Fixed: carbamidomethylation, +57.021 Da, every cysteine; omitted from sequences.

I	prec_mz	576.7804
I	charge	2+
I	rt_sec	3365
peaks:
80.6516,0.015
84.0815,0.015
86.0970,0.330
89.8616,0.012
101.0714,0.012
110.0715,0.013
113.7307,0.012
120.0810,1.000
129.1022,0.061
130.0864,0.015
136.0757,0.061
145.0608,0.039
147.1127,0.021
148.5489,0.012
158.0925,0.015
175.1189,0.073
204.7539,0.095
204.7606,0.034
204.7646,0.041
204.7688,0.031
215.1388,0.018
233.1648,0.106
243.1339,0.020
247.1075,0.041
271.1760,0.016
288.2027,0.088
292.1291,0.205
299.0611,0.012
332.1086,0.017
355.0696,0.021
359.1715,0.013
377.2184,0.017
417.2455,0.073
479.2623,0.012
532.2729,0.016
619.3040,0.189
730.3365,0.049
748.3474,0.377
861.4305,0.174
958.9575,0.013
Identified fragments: 175.1189 y1+; 288.2027 y2+; 417.2455 y3+; 532.2729 y4+; 619.3040 y5+; 748.3474 y6+; 861.4305 y7+; 145.0608 b2+; 292.1291 b3+; 158.0925 y1-NH3+; 271.1760 y2-NH3+; 730.3365 y6-H2O+; 215.1388 int IE-CO; 243.1339 int IE; 332.1086 int ESD; 86.0970 immonium L/I; 120.0810 immonium F
ID: SGFIESDELR - 0.99
PTMs: none | Matched intensity: 80% | Bond coverage: 8 of 9 | Order not shown by the fragments: S1-G2

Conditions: Digestion: trypsin. MS instrument: Q Exactive.